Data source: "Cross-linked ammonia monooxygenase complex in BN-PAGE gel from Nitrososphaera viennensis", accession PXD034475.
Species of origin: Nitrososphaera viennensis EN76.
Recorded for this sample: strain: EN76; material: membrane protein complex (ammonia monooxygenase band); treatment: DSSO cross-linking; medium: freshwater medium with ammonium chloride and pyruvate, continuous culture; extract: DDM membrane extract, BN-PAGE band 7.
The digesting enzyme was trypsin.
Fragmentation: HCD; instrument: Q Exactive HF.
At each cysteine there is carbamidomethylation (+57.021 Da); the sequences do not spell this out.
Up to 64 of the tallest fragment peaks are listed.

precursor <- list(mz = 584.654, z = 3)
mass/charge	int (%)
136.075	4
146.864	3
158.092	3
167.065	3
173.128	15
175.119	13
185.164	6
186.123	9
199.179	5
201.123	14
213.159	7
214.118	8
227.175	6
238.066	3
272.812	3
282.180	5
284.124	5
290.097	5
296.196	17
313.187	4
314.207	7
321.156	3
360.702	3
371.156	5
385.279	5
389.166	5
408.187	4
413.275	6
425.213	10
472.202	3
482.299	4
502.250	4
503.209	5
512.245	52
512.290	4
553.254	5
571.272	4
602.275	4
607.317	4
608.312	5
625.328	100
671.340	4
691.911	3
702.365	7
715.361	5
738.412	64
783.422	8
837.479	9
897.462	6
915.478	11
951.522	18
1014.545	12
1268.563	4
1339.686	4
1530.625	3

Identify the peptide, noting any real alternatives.
LSIVSDSVNVILSSYR (99%)

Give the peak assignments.
136.075 imm. Y, 158.092 y1-NH3, 173.128 a2, 175.119 y1, 185.164 internal IV-CO, 186.123 internal VN-CO, 199.179 internal IL-CO, 201.123 b2, 213.159 internal IV, 214.118 internal VN, 227.175 internal IL, 290.097 internal SDS, 296.196 b3-H2O, 313.187 internal VNV, 314.207 b3, 321.156 y2-NH3, 360.702 y6-H2O^2, 385.279 a4, 389.166 internal VSDS, 408.187 y3-NH3, 413.275 b4, 425.213 y3, 482.299 b5-H2O, 512.245 y4, 607.317 y5-H2O, 625.328 y5, 702.365 b7, 738.412 y6, 783.422 b8-H2O, 837.479 y7, 897.462 b9-H2O, 915.478 b9, 951.522 y8, 1014.545 b10, 1339.686 y12

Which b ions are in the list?
b2, b3, b4, b7, b9 and b10.

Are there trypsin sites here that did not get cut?
Zero.

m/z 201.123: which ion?
m/z 201.123 = b2; the first 2 residues (LS), charge 1+.

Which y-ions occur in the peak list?
y1, y3, y4, y5, y6, y7, y8 and y12.